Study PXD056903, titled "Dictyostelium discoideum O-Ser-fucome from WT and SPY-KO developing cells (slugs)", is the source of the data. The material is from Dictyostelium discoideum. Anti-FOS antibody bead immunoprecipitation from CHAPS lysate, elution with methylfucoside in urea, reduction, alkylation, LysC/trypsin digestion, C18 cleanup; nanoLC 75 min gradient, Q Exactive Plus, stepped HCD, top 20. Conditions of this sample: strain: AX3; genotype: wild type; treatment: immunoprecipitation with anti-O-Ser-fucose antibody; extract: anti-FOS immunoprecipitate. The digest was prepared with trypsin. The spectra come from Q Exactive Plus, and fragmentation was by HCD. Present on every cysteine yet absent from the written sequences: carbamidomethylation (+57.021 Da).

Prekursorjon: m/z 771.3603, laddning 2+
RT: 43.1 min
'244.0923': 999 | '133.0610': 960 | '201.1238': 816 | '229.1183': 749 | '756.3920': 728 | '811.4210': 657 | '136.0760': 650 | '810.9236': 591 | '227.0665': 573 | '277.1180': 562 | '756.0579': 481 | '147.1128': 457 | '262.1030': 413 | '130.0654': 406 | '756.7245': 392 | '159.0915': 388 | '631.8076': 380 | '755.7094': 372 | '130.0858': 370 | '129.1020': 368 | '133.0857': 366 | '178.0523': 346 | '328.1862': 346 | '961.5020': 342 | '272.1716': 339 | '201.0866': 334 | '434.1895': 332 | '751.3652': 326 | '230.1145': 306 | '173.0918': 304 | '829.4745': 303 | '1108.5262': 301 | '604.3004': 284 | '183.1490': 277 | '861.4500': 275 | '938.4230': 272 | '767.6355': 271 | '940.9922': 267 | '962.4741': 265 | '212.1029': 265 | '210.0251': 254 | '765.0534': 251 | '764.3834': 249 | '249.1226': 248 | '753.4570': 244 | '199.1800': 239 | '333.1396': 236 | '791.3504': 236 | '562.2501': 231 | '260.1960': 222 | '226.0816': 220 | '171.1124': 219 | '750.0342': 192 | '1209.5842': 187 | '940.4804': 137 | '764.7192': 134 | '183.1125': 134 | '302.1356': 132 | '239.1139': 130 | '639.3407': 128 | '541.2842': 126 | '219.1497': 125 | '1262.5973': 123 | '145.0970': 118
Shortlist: {"EVVFEFTQQTAEN": "confident, 99%"}
Molecular formula: C68H100N16O25 | Precursor error: +1.0 ppm | Explained intensity: 33% | Backbone bonds with an ion: 9 of 12 | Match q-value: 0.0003 | Taxon: Dictyostelium discoideum
Annotated peaks:
ion	m/z
y1	133.06
a2	201.12
b2	229.12
y2-H2O	244.09
y2	262.10
int(TAE)	302.14
b3	328.19
y3	333.14
y4	434.19
y5	562.25
b5	604.30
b6	751.37
y7	791.35
y8	938.42
b8-H2O	962.47
b9	1108.53
b10	1209.58
b11-H2O	1262.60